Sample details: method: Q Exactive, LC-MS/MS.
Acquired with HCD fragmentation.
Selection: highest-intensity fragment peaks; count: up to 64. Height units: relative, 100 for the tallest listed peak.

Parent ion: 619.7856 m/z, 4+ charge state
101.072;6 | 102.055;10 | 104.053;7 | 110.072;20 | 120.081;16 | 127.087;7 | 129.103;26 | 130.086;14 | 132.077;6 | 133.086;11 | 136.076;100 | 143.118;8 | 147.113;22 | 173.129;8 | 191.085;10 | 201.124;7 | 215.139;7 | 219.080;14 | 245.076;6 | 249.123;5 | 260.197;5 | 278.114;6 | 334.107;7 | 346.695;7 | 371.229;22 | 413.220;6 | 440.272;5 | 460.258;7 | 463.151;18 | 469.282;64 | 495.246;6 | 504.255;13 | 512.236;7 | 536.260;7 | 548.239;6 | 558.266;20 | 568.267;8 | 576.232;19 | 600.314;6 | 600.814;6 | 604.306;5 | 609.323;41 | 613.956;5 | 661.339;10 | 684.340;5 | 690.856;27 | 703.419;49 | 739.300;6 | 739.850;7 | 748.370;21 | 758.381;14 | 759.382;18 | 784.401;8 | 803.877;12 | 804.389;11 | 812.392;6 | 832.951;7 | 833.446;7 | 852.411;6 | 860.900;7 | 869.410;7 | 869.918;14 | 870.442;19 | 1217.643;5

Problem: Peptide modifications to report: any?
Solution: Yes; oxidation on M1.

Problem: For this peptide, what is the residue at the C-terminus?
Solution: It is lysine (K).

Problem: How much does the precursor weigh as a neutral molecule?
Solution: Neutral mass = 4 × (m/z − 1.00728) = 2475.113 Da.

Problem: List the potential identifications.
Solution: M[Oxidation]ADELYNQDYPIHSVEDRHK, 0.99

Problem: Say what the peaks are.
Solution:
147.113  y1
440.272  y3
684.340  y5
870.442  y7
504.255  y8++
1217.643  y10
609.323  y10++
690.856  y11++
748.370  y12++
812.392  y13++
869.410  y14++
219.080  b2
334.107  b3
463.151  b4
576.232  b5
739.300  b6
129.103  y1-H2O
130.086  y1-NH3
495.246  y8-H2O++
600.314  y10-H2O++
600.814  y10-NH3++
739.850  y12-NH3++
803.877  y13-NH3++
860.900  y14-NH3++
512.236  b5-CH4SO
191.085  a2
548.239  a5
245.076  internal DE
278.114  internal YN
101.072  immonium Q
102.055  immonium E
104.053  immonium M
110.072  immonium H
136.076  immonium Y
869.918  y14++ isotope

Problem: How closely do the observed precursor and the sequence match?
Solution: Error +0.3 ppm vs. calculated m/z 619.7854.

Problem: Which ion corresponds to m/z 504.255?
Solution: m/z 504.255 = y8++; the last 8 residues (HSVEDRHK), charge 2+.